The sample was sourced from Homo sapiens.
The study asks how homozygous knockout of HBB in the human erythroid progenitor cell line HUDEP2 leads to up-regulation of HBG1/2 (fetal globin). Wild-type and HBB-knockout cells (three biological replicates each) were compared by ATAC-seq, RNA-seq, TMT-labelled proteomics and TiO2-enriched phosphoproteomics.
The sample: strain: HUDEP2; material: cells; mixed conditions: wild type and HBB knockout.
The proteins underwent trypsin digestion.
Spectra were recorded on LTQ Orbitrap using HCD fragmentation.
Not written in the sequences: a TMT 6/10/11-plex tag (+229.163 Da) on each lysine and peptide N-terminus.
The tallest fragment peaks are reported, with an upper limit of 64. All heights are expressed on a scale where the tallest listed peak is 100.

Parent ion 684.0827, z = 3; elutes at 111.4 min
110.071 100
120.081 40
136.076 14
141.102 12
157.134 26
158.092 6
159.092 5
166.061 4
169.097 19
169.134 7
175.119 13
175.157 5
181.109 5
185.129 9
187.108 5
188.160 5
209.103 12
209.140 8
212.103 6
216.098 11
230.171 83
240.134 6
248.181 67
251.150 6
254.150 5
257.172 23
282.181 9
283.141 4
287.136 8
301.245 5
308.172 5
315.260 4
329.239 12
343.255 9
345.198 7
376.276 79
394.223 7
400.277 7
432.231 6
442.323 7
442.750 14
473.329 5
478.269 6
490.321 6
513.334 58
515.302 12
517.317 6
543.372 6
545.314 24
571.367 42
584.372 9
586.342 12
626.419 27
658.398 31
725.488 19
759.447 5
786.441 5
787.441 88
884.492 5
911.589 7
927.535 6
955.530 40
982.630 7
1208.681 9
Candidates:
#1 DSLLEPALASVVIHK | 99%
Precursor error: +1.1 ppm | Explained intensity: 64% | Cleavages seen: 13 of 14 | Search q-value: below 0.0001 | Source protein: Fidgetin-like protein 1 (FIGNL1, Q6PIW4) | Protein positions: 127-141 | Taxon: Homo sapiens
Fragment assignments: y(1) at 376.28; y(2) at 513.33; y(2)^2 at 257.17; y(3) at 626.42; y(4) at 725.49; y(6) at 911.59; y(7) at 982.63; b(1) at 345.20; b(2) at 432.23; b(3) at 545.31; b(4) at 658.40; b(5) at 787.44; b(6) at 884.49; b(7) at 955.53; b(10)-H2O at 1208.68; a(3) at 517.32; a(5) at 759.45; a(7) at 927.54; PA-CO internal at 141.10; AL-CO internal at 157.13; PA internal at 169.10; AL internal at 185.13; SV internal at 187.11; IH internal at 251.15; PAL internal at 282.18; imm. H at 110.07; whole tag at 230.17